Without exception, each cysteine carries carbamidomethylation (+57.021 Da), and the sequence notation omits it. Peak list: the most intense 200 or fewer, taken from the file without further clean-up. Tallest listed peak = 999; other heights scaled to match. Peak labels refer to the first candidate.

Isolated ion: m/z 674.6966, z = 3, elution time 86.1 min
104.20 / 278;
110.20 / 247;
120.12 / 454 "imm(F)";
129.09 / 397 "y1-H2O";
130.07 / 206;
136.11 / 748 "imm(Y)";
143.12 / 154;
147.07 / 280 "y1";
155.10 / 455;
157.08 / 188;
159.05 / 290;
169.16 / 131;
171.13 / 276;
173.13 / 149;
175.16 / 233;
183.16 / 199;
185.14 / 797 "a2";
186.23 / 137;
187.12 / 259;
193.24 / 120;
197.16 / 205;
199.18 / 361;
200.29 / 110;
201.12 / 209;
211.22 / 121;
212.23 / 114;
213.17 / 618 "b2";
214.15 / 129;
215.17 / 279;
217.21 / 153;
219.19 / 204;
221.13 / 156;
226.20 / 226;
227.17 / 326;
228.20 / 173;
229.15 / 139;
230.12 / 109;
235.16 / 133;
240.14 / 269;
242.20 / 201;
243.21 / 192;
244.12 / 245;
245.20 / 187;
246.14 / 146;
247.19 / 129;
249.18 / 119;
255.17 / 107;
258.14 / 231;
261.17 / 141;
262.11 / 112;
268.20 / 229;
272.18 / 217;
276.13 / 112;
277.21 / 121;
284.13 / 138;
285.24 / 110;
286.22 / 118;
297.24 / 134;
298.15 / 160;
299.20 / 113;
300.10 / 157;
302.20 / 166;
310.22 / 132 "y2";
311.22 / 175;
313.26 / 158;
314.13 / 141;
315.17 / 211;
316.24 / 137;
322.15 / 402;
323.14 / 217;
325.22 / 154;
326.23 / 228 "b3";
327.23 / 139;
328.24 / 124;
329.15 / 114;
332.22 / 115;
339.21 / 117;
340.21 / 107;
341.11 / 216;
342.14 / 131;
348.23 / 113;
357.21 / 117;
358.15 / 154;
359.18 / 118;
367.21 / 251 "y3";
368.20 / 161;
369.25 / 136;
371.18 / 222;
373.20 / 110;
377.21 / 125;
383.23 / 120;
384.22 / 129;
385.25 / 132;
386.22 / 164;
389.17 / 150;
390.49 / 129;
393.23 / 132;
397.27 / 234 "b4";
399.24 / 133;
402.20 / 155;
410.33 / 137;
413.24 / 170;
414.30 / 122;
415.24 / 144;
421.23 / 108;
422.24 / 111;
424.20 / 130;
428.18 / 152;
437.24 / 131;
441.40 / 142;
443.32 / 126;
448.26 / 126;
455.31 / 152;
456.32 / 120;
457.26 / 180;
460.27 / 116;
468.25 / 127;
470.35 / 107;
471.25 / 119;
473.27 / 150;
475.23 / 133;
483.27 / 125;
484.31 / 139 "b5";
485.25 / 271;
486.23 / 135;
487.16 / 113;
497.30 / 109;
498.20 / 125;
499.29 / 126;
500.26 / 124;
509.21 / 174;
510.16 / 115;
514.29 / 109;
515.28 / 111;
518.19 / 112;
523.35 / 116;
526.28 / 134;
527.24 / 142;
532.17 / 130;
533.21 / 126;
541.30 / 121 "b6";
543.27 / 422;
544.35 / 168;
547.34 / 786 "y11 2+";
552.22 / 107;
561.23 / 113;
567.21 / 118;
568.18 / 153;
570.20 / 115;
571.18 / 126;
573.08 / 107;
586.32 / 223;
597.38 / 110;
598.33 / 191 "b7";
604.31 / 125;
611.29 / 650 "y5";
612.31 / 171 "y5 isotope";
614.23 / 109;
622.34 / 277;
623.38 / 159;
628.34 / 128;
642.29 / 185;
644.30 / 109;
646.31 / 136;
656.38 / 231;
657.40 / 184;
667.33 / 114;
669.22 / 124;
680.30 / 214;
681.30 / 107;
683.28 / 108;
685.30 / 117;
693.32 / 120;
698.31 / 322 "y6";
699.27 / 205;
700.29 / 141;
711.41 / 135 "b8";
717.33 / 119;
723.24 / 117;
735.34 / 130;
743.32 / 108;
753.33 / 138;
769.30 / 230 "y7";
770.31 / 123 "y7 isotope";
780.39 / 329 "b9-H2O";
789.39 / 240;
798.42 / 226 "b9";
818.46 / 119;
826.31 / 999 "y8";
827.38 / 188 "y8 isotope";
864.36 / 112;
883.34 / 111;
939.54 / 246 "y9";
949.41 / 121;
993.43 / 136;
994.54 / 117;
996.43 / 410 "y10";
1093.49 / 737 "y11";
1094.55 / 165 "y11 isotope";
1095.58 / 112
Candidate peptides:
* LVIASGGLSMPGLGASPFGYK (99%)
Formula: C93H148N22O26S
Explained intensity: 28%
Cleavages seen: 18 of 20
Observed mass: 2021.068 Da

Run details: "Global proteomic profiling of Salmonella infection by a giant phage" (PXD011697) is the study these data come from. Sample from Salmonella phage SPN3US. Sample details: material: cells; medium: M9CA medium with glucose. Peptides were produced with trypsin as the protease. The peptides were measured on Orbitrap Fusion Lumos. Fragment masses are of low resolution, good to about 0.5 m/z.